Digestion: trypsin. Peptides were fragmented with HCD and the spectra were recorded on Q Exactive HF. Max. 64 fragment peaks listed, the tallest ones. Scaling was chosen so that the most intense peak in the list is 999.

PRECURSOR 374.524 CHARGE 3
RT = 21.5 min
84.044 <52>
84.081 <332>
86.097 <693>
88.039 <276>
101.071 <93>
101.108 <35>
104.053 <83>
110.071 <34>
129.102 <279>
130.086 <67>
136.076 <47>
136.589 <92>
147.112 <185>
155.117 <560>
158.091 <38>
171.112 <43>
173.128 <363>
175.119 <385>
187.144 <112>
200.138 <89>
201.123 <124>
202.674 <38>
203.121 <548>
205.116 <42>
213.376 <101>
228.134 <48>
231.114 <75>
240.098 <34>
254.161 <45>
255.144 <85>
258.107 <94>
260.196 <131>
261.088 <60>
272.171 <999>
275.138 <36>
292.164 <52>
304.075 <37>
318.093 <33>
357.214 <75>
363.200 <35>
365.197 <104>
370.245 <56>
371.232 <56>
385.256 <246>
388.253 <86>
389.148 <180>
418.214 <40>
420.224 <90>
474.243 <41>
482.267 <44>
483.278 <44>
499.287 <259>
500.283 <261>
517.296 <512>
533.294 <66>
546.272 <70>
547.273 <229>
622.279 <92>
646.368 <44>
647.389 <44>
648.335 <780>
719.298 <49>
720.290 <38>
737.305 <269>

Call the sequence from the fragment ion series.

The neutral mass of the precursor (m/z 374.524, 3+) is 1120.550 Da.

y ions in order from the C-terminus, measured from water plus a proton (19.018):
y1 175.119: +156.101 = R
y2 272.171: +97.052 = P
y3 385.256: +113.085 = L/I
y4 500.283: +115.027 = D
Going from the last y ion to the whole peptide (MH+): 621.27 = a gap, not read here

The b series goes from the N-terminus, and its starting value is a proton (1.007):
b2 292.164: +291.157 = tentatively K + Y, order unknown
b3 363.200: +71.036 = A
b4 420.224: +57.024 = G
b6 622.279: +202.055 = tentatively D + S, order unknown
b7 737.305: +115.026 = D
Gap between the last b ion and the whole peptide (MH+, less water): 366.24 = a gap, not read here

Combined: [291.157 Da]AG[202.055 Da]DLPR. These steps give only the mass of each gap. L stands for leucine or isoleucine, which have the same mass.

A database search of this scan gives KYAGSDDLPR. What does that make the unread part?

291.157: KY, 291.158 by calculation
202.055: SD, 202.059 by calculation
Peptide mass: 1120.551 Da (calculated).

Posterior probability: 99%
Assignments: {"imm. K-NH3": 84.08, "imm. L/I": 86.10, "imm. D": 88.04, "a1": 101.11, "imm. Y": 136.08, "y2 2+": 136.59, "y1-NH3": 158.09, "y1": 175.12, "y2-H2O": 254.16, "y2-NH3": 255.14, "y2": 272.17, "b2-NH3": 275.14, "b2": 292.16, "internal-SDD": 318.09, "b3": 363.20, "y3": 385.26, "b4": 420.22, "y4-H2O": 482.27, "y4": 500.28, "b6": 622.28, "b7-H2O": 719.30, "b7-NH3": 720.29, "b7": 737.31}